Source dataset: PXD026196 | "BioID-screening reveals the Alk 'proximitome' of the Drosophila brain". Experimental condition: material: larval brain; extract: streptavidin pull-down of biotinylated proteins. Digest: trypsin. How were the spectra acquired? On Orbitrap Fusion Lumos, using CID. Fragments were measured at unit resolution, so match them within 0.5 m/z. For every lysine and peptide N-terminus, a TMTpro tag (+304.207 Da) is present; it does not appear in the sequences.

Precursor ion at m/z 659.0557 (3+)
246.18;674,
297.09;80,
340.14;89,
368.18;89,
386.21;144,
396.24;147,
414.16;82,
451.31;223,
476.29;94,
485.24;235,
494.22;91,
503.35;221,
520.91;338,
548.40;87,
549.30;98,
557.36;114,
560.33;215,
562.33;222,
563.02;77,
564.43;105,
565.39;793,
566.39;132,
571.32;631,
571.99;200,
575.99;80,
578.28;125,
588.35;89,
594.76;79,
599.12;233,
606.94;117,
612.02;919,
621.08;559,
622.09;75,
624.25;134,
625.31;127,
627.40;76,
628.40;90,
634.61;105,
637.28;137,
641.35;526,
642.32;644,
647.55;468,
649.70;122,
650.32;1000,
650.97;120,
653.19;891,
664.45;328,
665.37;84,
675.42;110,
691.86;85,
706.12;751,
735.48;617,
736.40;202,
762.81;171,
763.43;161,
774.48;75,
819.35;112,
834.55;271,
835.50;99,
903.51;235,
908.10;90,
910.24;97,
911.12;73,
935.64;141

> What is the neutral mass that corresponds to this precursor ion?
In daltons, 1974.145, from (m/z − 1.00728) × 3.

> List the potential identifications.
AEAVVEHTVAVNK
Match confidence: 99%
Not ruled out: none found

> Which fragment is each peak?
451.31 = y1+; 520.91 = b7++; 548.40 = a3+ or y2-NH3+; 562.33 = b8-H2O++; 565.39 = y2+; 566.39 = y2+ M+1; 571.32 = b8++; 612.02 = b9-H2O++; 621.08 = b9++; 650.97 = y9++; 653.19 = prec-H2O+++; 664.45 = y3+; 665.37 = y3+ M+1; 675.42 = b4+; 706.12 = b11++; 735.48 = y4+; 736.40 = y4+ M+1; 774.48 = b5+; 834.55 = y5+; 835.50 = y5+ M+1; 903.51 = b6+; 935.64 = y6+

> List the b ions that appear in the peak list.
b4, b5, b6, b7, b8, b9 and b11.

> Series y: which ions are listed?
y1, y2, y3, y4, y5, y6 and y9.